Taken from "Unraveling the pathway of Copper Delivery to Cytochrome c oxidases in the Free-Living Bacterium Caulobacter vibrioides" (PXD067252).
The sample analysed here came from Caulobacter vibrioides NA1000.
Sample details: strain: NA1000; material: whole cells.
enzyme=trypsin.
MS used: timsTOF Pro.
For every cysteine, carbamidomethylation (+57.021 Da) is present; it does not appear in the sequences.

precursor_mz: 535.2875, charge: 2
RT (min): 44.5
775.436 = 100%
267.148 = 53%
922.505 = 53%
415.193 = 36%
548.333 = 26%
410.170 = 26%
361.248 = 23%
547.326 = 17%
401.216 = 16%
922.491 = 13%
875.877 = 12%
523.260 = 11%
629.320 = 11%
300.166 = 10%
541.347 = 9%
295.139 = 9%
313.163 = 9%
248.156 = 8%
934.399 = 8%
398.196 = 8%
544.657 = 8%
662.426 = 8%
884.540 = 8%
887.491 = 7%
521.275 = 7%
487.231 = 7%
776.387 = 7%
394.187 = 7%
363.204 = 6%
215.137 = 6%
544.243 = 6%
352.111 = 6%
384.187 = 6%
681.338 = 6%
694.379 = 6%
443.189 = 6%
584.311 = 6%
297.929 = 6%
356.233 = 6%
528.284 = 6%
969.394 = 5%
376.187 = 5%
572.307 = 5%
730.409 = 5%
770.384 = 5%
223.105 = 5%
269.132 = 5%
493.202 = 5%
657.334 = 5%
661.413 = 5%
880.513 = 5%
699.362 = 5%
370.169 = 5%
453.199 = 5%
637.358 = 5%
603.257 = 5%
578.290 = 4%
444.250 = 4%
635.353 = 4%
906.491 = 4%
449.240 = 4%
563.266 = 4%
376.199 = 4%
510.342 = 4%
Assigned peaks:
248.156  y2 +TK
361.248  y3 +I
547.326  y4 +W
775.436  y6 +DL
922.505  y7 +F
295.139  b2 +FF
410.170  b3 +D
523.260  b4 +L
267.148  a2
215.137  internal-IT
376.187  internal-FDL
528.284  internal-DLWI
Best hit: FFDLWITK (0.99)
Mods: none | Elemental formula: C55H76N10O12 | Explained intensity: 45% | Bonds covered: 6 of 7 | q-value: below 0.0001 | Protein match: Type IV secretory pathway, VirB3 protein (CCNA_02500, A0A0H3C9Y0) | Protein positions: 67-74 | Observed mass: 1068.560 Da